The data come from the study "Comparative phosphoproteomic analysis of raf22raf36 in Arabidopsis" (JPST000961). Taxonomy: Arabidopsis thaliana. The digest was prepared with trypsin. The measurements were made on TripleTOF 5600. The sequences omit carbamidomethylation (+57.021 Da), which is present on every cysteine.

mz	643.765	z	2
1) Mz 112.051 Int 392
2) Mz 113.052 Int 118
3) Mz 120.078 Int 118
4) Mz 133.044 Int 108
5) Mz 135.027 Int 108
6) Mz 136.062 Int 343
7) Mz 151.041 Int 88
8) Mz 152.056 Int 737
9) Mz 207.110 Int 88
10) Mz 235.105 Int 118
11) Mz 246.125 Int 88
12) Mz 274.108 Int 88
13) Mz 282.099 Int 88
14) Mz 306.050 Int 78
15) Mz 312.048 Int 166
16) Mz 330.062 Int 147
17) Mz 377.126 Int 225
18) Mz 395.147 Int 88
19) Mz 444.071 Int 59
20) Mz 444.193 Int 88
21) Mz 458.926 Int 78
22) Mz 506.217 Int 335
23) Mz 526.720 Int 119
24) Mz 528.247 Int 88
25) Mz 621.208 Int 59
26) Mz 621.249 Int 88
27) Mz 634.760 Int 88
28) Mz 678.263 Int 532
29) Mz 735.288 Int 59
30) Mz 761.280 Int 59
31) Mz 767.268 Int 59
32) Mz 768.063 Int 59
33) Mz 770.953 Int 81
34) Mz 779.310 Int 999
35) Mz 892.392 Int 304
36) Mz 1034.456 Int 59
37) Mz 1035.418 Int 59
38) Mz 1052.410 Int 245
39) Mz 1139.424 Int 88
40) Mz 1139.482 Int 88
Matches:
1) FSCLTGDCGNR (99%)
PTMs: only the fixed ones
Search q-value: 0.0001
Observed mass: 1285.515 Da
Fragment matches: 133.044 = immonium C(cam) | 207.110 = a2 | 235.105 = b2 | 377.126 = b3-H2O | 506.217 = y4 | 526.720 = y9(2+) | 621.249 = y5 | 634.760 = precursor-H2O(2+) | 678.263 = y6 | 779.310 = y7 | 892.392 = y8 | 1035.418 = y9-NH3 | 1052.410 = y9